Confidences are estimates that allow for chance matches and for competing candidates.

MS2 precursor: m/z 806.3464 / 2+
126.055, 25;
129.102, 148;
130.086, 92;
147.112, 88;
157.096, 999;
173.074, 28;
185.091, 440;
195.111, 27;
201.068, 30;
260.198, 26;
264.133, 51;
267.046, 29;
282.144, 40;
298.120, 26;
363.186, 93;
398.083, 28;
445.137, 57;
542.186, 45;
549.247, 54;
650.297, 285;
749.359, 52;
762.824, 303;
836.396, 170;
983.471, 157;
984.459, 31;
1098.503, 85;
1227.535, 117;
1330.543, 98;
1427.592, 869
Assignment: SPPCEDFSVTGESEK [very strong]
Chemical formula: C67H102N16O28S; Theoretical neutral mass: 1610.6770 Da; Share of listed intensity explained: 97%; Backbone bonds with an ion: 12 of 14; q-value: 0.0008; Measured neutral mass: 1610.678 Da
Labelled peaks:
y(1)-H2O	129.102
y(1)-NH3	130.086
y(1)	147.112
a(2)	157.096
int PC-CO	173.074
b(2)	185.091
int PP	195.111
int PC	201.068
b(3)-H2O	264.133
b(3)	282.144
int PPC	298.120
y(3)	363.186
int PCED	445.137
int PPCED	542.186
y(5)	549.247
y(6)	650.297
y(7)	749.359
y(14)^2+	762.824
y(8)	836.396
y(9)	983.471
y(10)	1098.503
y(11)	1227.535
y(12)	1330.543
y(13)	1427.592

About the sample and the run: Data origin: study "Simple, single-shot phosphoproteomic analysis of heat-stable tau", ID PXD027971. Organisms in this study: Macaca mulatta and Rattus norvegicus. The digest was prepared with trypsin. For these measurements the instrument was Q Exactive.